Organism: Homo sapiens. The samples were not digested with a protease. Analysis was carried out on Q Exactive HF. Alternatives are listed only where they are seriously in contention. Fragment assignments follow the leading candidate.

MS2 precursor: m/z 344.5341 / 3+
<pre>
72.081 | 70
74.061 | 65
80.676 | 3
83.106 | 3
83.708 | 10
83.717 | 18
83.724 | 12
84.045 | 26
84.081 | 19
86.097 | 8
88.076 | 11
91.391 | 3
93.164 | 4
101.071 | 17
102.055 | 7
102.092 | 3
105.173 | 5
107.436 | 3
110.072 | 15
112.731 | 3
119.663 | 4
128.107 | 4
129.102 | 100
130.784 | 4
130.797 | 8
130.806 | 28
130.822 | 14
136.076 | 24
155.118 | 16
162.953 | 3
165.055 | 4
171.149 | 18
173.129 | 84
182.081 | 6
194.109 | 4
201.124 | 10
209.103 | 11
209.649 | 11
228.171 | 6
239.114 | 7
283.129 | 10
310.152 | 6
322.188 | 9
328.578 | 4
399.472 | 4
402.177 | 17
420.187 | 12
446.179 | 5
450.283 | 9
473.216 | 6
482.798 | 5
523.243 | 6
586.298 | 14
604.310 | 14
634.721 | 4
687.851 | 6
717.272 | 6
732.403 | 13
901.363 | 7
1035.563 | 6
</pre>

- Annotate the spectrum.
  y(1) 182.081; y(2) 283.129; y(3) 420.187; y(5) 604.310; y(6) 732.403; b(2) 201.124; y(3)-18 402.177; y(4)-18 473.216; y(5)-18 586.298; a(1) 74.061; a(2) 173.129; internal AH 209.103; internal VK 228.171; internal HT 239.114; internal AHT 310.152; internal LAH 322.188; internal KLAH 450.283; Imm-V 72.081; Imm-K-17 84.081; Imm-L/I 86.097; Imm-H 110.072; Imm-Y 136.076

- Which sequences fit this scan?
  TVVKLAHTY (0.99)

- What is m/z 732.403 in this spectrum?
  The peak at m/z 732.403 is y(6): the last 6 residues (KLAHTY), charge 1+.

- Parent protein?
  Centromere protein M (CENPM, Q9NSP4), residues 116 to 124.

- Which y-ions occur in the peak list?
  y1, y2, y3, y5 and y6.

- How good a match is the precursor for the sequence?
  Using the theoretical m/z of 344.5343, one obtains an error of -0.6 ppm.